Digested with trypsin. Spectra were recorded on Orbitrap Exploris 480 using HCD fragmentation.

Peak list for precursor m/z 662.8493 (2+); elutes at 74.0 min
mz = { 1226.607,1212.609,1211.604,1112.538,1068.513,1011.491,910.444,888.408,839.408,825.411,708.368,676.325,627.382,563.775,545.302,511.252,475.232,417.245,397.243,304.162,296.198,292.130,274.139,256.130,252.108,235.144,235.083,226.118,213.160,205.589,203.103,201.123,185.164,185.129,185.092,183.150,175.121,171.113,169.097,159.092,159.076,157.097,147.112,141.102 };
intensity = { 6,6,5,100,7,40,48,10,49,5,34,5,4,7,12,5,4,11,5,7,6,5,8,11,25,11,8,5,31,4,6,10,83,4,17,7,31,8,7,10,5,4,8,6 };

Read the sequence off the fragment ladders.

Given a precursor m/z of 662.8493 and a charge of 2+, the neutral mass equals 1323.684 Da.

With water plus a proton (19.018) as the starting point, the y ladder from the C-terminus reads:
y1 175.121: +156.103 = R
y2 304.162: +129.041 = E
y3 417.245: +113.083 = L/I
y4 545.302: +128.057 = Q
y5 708.368: +163.066 = Y
y6 839.408: +131.040 = M
y7 910.444: +71.036 = A
y8 1011.491: +101.047 = T
y9 1112.538: +101.047 = T
y10 1211.604: +99.066 = V
Gap from the last y ion to MH+: 113.09 = L/I

The matching peptide is LVTTAMYQLER; 1323.686 Da is its calculated mass. The steps do not tell L from I, so the letters chosen there are not shown by the ladders.

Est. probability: 99%
Peak assignments: 175.121 y1 | 185.092 TT-H2O internal | 185.164 a2 | 201.123 VT internal | 203.103 TT internal | 213.160 b2 | 256.130 TTA-H2O internal | 274.139 TTA internal | 292.130 YQ internal | 296.198 b3-H2O | 304.162 y2 | 397.243 b4-H2O | 417.245 y3 | 545.302 y4 | 708.368 y5 | 839.408 y6 | 910.444 y7 | 1011.491 y8 | 1112.538 y9 | 1211.604 y10 | 1212.609 y10+i